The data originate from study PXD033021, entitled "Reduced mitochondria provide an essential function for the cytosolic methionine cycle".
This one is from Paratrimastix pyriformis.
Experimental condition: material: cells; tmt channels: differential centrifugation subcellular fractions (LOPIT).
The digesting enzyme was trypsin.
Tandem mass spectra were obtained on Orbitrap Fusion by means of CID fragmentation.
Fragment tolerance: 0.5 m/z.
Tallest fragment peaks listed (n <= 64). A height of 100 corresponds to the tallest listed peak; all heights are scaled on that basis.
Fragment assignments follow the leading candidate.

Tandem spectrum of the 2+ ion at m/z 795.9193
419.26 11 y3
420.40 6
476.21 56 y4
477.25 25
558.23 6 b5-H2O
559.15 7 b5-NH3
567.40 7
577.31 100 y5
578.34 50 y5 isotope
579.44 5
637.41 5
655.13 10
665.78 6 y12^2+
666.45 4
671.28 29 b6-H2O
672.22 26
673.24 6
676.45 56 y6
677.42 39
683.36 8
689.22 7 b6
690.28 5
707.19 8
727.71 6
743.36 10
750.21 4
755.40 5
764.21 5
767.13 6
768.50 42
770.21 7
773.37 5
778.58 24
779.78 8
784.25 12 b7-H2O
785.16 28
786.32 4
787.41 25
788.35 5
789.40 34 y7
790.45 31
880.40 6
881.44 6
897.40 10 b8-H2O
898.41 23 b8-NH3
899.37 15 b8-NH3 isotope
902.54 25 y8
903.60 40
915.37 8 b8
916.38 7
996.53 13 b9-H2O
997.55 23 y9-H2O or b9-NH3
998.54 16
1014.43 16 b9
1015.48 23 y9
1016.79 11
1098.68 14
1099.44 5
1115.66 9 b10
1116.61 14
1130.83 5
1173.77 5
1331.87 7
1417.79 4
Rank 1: EMSNNLLLVTGPFR (confidence 0.99)
PTMs: none
Calculated monoisotopic mass: 1589.8236 Da
Error: +0.3 ppm
Explained intensity: 51%
Backbone bonds with an ion: 8 of 13
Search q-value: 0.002
Source protein: 60S ribosomal protein L6-B (PAPYR_9642, A0ABQ8UDH0)
Location: 26-39
Measured neutral mass: 1589.824 Da